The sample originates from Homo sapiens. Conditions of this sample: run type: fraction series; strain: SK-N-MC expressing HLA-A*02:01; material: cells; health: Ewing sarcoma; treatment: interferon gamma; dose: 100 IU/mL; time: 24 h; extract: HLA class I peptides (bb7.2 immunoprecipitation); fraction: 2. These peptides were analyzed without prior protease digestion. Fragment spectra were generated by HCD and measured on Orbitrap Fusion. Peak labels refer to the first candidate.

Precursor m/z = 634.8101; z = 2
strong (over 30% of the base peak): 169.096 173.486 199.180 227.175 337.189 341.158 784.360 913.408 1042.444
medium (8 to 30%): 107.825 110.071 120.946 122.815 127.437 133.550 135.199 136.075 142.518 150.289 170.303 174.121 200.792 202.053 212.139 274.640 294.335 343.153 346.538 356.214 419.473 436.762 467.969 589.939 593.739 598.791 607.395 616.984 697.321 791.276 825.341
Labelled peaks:
341.158,y(3)
697.321,y(6)
784.360,y(7)
913.408,y(8)
1042.444,y(9)
227.175,b(2)
356.214,b(3)
199.180,a(2)
110.071,immonium H
Candidate peptides:
#1 ILEESENLHNA: firm, 99%
PTMs: none
Precursor error: +0.9 ppm
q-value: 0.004